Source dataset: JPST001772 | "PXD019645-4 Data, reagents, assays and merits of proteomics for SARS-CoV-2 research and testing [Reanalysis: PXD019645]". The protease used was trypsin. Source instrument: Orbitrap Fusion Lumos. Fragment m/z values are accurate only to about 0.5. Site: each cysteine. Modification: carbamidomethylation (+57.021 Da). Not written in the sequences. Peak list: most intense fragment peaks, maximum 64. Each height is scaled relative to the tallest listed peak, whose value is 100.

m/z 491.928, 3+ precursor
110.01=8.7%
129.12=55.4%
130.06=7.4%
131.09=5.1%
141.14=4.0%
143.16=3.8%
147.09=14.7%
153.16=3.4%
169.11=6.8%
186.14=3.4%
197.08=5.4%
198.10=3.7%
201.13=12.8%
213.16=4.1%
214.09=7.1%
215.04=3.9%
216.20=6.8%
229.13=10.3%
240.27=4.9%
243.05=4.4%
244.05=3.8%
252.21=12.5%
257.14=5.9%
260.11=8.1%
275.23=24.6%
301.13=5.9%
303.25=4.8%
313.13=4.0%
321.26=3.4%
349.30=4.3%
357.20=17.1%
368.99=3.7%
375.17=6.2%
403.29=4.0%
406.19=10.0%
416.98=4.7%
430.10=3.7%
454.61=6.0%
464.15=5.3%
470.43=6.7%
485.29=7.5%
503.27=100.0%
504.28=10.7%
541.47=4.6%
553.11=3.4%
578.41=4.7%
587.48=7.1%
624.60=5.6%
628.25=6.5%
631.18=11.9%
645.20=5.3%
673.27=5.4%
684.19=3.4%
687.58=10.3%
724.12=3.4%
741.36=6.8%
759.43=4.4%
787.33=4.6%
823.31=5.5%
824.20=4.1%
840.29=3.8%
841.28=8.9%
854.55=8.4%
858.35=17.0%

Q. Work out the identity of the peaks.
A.
129.12 → y1-H2O+
147.09 → y1+
186.14 → a2+
197.08 → b2-NH3+
214.09 → b2+
252.21 → y4++
257.14 → y2-H2O+
275.23 → y2+
301.13 → b3+
406.19 → y3+
485.29 → y4-H2O+
503.27 → y4+
504.28 → y4+ iso1
587.48 → y10++
631.18 → y11++
787.33 → y7+
858.35 → b8+

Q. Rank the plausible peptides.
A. {"VNSKEENGIPMKK": 0.99}

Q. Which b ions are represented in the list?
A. b2, b3 and b8.